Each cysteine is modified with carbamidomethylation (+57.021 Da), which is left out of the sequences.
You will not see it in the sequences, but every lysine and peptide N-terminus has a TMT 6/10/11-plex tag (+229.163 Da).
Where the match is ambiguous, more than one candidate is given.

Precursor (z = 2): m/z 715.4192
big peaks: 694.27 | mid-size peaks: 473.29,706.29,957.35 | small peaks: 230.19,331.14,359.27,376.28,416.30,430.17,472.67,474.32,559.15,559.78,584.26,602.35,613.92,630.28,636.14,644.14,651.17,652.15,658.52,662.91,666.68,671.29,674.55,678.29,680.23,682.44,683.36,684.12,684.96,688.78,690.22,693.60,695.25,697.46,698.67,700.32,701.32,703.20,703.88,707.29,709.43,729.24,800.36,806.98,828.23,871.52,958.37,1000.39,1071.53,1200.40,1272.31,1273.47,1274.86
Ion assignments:
y1 +K	376.28
y2 +P	473.29
y3 +E	602.35
y6 +AVV	871.52
y8 +AE	1071.53
b3 +EAE	559.15
b4 +A	630.28
b5 +V	729.24
b6 +V	828.23
b7 +E	957.35
y3-H2O	584.26
y4-H2O	683.36
prec-H2O++	706.29
y2 M+1	474.32
b7 M+1	958.37
Candidate: EAEAVVEPK 99%
Calculated mass: 1428.8230 Da
Error: +0.6 ppm
Share of listed intensity explained: 38%
Bonds covered: 7 of 8
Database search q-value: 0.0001
Protein: Peptidyl-glycine alpha-amidating monooxygenase (Pam, P97467)
Species: Mus musculus
Measured neutral mass: 1428.824 Da
Residues whose order the peaks leave open: A2-E3

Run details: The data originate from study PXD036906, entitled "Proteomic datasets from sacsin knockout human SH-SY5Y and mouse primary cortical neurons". Sample: Mus musculus. The peptides result from digestion with trypsin. Fragmentation method: CID. Low-resolution MS/MS; allow 0.5 m/z on fragment masses.